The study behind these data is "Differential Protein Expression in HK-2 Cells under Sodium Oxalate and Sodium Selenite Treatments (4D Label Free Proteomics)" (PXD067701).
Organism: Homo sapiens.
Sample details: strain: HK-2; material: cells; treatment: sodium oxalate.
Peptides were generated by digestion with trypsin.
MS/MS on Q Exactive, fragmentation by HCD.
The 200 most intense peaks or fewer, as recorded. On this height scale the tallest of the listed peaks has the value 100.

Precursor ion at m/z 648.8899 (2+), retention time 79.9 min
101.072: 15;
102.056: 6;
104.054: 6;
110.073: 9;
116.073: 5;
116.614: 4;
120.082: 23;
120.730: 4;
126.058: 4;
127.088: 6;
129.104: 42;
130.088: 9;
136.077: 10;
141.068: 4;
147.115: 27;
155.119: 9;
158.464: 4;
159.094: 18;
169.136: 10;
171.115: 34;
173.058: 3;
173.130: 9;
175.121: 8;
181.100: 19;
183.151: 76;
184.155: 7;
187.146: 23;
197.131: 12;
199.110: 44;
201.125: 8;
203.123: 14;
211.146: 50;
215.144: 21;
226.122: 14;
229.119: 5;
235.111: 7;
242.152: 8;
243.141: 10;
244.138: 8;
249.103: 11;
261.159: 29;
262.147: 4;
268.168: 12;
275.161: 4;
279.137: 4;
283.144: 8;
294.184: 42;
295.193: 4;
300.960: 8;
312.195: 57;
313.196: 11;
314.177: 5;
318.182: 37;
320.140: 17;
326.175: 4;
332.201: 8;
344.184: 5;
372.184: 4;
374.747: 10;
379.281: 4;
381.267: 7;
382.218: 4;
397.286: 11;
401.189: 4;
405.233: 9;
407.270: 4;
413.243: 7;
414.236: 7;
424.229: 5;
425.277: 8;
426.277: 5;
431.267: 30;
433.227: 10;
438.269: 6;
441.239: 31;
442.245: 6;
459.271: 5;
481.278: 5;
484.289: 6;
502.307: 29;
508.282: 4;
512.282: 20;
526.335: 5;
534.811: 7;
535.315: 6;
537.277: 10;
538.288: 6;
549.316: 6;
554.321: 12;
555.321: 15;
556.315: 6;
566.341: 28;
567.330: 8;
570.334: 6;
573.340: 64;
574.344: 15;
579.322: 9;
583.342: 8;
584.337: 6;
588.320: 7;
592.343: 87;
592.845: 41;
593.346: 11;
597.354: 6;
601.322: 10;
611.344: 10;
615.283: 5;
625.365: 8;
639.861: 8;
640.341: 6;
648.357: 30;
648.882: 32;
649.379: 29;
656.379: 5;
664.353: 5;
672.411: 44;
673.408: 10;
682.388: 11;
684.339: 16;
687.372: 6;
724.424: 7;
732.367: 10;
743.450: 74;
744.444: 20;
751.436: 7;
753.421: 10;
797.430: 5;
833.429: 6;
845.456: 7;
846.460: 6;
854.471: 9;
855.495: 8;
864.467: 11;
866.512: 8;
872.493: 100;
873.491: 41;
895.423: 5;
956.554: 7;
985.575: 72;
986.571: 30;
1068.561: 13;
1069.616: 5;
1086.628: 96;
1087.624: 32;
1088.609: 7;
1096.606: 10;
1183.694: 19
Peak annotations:
mz,ion
102.056,E immonium
129.104,y1-H2O
130.088,y1-NH3
147.115,y1
171.115,internal-AV
181.100,internal-PT-H2O
183.151,a2
184.155,a2 13C
199.110,internal-PT
211.146,b2
242.152,internal-AVA
261.159,y2
294.184,b3-H2O
312.195,b3
313.196,b3 13C
314.177,internal-LEA
318.182,y3
326.175,internal-TLE-H2O
344.184,internal-TLE
397.286,a4
407.270,b4-H2O
413.243,internal-LEAV
414.236,y4-NH3
425.277,b4
426.277,b4 13C
431.267,y4
441.239,internal-PTLE
442.245,internal-PTLE 13C
484.289,y10-H2O(2+)
502.307,y5
534.811,y11-H2O(2+)
535.315,y11-H2O(2+) 13C
554.321,b5
556.315,y6-NH3
573.340,y6
574.344,y6 13C
583.342,y12-H2O(2+)
592.343,y12(2+)
592.845,y12(2+) 13C
593.346,y12(2+) 13C2
611.344,internal-PTLEAV
625.365,b6
648.882,precursor(2+)
649.379,precursor(2+) 13C
672.411,y7
673.408,y7 13C
724.424,b7
743.450,y8
854.471,y9-H2O
866.512,b9
872.493,y9
873.491,y9 13C
985.575,y10
986.571,y10 13C
1069.616,y11-NH3
1086.628,y11
1087.624,y11 13C
1183.694,y12
Top hit: LPTLEAVAALGNK (secure)
Mods: none; Chemical formula: C58H101N15O18; Calculated monoisotopic mass: 1295.7449 Da; Precursor mass error: +15.7 ppm; Intensity explained: 66%; Bond coverage: 12 of 12; Protein match: Interleukin enhancer-binding factor 2 (ILF2, Q12905); Neutral mass: 1295.765 Da; Termini: one end was not made by the enzyme; Residues the ladder does not order: none